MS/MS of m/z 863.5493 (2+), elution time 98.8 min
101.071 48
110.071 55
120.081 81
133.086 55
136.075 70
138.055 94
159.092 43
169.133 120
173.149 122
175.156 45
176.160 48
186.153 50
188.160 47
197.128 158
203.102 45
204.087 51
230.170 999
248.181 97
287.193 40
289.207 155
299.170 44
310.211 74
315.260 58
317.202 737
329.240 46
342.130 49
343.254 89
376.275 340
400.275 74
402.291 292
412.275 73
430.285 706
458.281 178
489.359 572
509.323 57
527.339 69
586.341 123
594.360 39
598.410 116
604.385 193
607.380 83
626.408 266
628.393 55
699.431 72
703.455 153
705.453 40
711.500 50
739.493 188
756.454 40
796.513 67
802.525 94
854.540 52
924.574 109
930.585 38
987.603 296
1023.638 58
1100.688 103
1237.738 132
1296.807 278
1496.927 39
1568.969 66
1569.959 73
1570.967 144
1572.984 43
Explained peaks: 376.275 -> y1 +K[+229.1629], 489.359 -> y2 +L, 604.385 -> y3 +D, 703.455 -> y4 +V, 802.525 -> y5 +V, 930.585 -> y6 +Q, 987.603 -> y7 +G, 1100.688 -> y8 +I, 1296.807 -> y10 +PV, 705.453 -> y11(2+) +L, 317.202 -> b1 +[+229.1629]-S, 430.285 -> b2 +L, 527.339 -> b3 +P, 626.408 -> b4 +V, 739.493 -> b5 +I, 796.513 -> b6 +G, 924.574 -> b7 +Q, 1023.638 -> b8 +V, 1237.738 -> b10 +VD, 412.275 -> b2-H2O, 509.323 -> b3-H2O, 289.207 -> a1, 402.291 -> a2, 598.410 -> a4, 711.500 -> a5, 854.540 -> precursor-H2O(2+), 169.133 -> int(PV-CO), 197.128 -> int(PV), 299.170 -> int(IGQ), 310.211 -> int(LPV), 594.360 -> int(PVIGQV), 101.071 -> imm Q, 230.170 -> cleaved tag
Assignment: [+229.1629]-SLPVIGQVVDLK[+229.1629], probability 99%
Mods: a TMT 6/10/11-plex tag on the N-terminus and a TMT 6/10/11-plex tag on K12
Chemical formula: C74[13C]8H142N16[15N]2O21
Monoisotopic mass: 1725.0806 Da
Matched intensity: 76%
Bond coverage: 11 of 11
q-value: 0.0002
Precursor neutral mass: 1725.084 Da
Peptide ends: one end was not made by the enzyme
Residues the ladder does not order: none

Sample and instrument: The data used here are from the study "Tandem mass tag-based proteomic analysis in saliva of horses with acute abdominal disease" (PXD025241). organism=Equus caballus. Experimental condition: material: saliva; mixed conditions: acute abdominal disease and healthy horses with pooled internal standard. enzyme=trypsin. What were the spectra measured on? Q Exactive Plus.